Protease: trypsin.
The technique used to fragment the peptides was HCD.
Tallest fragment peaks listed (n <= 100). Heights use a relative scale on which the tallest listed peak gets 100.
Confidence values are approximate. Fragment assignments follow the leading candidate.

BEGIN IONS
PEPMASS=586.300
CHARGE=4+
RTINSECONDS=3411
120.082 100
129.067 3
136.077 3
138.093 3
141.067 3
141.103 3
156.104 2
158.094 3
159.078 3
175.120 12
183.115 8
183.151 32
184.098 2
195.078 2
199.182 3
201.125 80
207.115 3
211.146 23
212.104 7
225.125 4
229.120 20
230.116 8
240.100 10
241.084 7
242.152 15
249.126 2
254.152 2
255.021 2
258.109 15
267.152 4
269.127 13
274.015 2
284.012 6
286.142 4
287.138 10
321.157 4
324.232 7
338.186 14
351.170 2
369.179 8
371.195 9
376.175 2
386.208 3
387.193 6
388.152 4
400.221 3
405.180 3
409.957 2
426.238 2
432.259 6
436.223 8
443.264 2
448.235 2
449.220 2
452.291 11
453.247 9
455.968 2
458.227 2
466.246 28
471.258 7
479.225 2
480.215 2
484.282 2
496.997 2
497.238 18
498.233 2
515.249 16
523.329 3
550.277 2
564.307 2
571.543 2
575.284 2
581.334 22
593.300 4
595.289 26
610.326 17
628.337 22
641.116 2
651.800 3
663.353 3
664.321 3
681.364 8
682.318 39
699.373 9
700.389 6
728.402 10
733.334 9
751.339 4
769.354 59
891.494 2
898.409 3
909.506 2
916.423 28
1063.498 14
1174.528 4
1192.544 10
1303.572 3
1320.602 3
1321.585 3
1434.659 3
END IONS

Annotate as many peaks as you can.
175.12 → y1
338.19 → y2
466.25 → y3
595.29 → y4
682.32 → y5
769.35 → y6
916.42 → y7
1063.50 → y8
1192.54 → y9
1320.60 → y10
229.12 → b2
286.14 → b3
387.19 → b4
515.25 → b5
628.34 → b6
699.37 → b7
909.51 → b9
158.09 → y1-NH3
321.16 → y2-NH3
448.24 → y3-H2O
449.22 → y3-NH3
751.34 → y6-H2O
376.18 → y6-H2O++
898.41 → y7-H2O
1174.53 → y9-H2O
1303.57 → y10-NH3
651.80 → y10-H2O++
369.18 → b4-H2O
497.24 → b5-H2O
610.33 → b6-H2O
681.36 → b7-H2O
891.49 → b9-H2O
201.13 → a2
141.07 → int(GT-H2O)
159.08 → int(GT)
183.15 → int(PI-CO)
211.15 → int(PI)
212.10 → int(TQ-H2O)
230.12 → int(TQ)
240.10 → int(QE-H2O)
242.15 → int(QL)
258.11 → int(QE)
269.13 → int(GTQ-H2O)
287.14 → int(GTQ)
324.23 → int(PII)
371.20 → int(IQE)
400.22 → int(LGTQ)
405.18 → int(QEF)
452.29 → int(PIIQ)
484.28 → int(IIQE)
581.33 → int(PIIQE)
728.40 → int(PIIQEF)
120.08 → imm F
136.08 → imm Y

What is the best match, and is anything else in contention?
DLGTQLAPIIQEFFSSEQYR
Certainty: very strong, 99%